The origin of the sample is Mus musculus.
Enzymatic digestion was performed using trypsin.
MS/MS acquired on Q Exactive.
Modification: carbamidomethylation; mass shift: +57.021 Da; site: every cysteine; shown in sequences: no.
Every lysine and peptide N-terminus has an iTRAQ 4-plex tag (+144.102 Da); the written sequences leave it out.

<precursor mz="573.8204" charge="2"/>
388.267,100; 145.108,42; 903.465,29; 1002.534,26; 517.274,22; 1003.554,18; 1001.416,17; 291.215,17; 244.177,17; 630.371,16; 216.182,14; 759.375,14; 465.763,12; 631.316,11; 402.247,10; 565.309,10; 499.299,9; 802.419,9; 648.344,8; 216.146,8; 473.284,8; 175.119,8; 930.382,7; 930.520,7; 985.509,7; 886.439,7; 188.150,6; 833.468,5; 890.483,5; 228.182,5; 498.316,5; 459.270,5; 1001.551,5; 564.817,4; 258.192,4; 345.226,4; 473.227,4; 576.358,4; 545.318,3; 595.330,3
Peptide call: VTGDNQPK [high, 99%]
Modifications: only the fixed ones | Chemical formula: C43[13C]6H83N13[15N]2O16 | Theoretical neutral mass: 1145.6284 Da | Matched intensity: 66% | Backbone bonds with an ion: 7 of 7 | From protein: Signal recognition particle subunit SRP72 (Srp72, F8VQC1) | Protein's organism: Mus musculus | Neutral mass: 1145.626 Da
Interpreted peaks:
145.11 intact tag
216.18 a1
244.18 b1
291.22 y1
345.23 b2
388.27 y2
402.25 b3
498.32 y3-H2O
499.30 y3-NH3
517.27 b4
564.82 prec-H2O^2
565.31 prec-NH3^2
630.37 y4
631.32 b5
759.38 b6
802.42 y6
886.44 y7-NH3
903.47 y7